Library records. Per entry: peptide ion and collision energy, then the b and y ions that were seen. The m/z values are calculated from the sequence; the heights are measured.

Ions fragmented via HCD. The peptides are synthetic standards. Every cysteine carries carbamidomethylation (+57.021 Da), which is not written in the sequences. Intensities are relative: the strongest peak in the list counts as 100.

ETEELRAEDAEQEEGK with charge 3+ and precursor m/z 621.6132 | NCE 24
631.2864, 100 y11^2
687.8284, 100 y12^2
816.8710, 98 y14^2
752.3497, 87 y13^2
590.2780, 52 y5
719.3206, 47 y6
905.3847, 40 y8
790.3577, 26 y7
231.0975, 21 b2
462.2195, 21 y4
204.1343, 18 y2
867.3948, 17 y15^2
295.6426, 10 y5^2
333.1768, 10 y3
395.6825, 10 y7^2
360.1639, 8 y6^2
701.3101, 8 b12^2
147.1128, 6 y1
1034.4272, 6 y9
1105.4644, 6 y10
453.1960, 5 y8^2
553.2358, 5 y10^2
602.2668, 3 b5
479.7274, 2 b8^2
537.2409, 2 b9^2
765.8314, 2 b13^2
829.4050, 2 b7
830.3527, 2 b14^2

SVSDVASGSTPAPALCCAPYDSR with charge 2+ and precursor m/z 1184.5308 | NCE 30
1477.6562, 100 y13
1309.5664, 71 y11
637.2940, 49 y5
262.1510, 45 y2
389.1667, 25 b4
1028.3925, 25 y8
708.3311, 16 y6
1141.4764, 16 y9
655.2868, 15 y11^2
1578.7040, 15 y14
187.1077, 13 b2
488.2351, 13 b5
868.3618, 12 y7
559.2722, 10 b6
377.1779, 6 y3
703.3257, 6 b8
1380.6035, 6 y12
1722.7574, 6 y16
175.1190, 5 y1
274.1397, 4 b3
739.3318, 4 y13^2
891.4054, 4 b10
1809.7894, 4 y17

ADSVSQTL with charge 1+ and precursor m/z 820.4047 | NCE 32
274.1034, 100 b3
233.1496, 42 y2
373.1718, 29 b4
187.0713, 23 b2
460.2038, 22 b5
132.1019, 21 y1
361.2082, 15 y3
689.3101, 14 b7
448.2402, 12 y4
588.2624, 11 b6
547.3086, 2 y5
749.3676, 1 y7

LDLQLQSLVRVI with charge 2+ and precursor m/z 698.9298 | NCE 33
814.5145, 100 y7
927.5986, 99 y8
686.4559, 78 y6
229.1183, 43 b2
387.2714, 42 y3
1055.6571, 33 y9
470.2609, 31 b4
486.3398, 29 y4
342.2024, 26 b3
599.4239, 19 y5
583.3450, 12 b5
1168.7412, 9 y10
1283.7682, 7 y11
583.8482, 6 b10^2
231.1703, 4 y2
711.4036, 3 b6
1166.6892, 3 b10
132.1019, 1 y1
1265.7576, 1 b11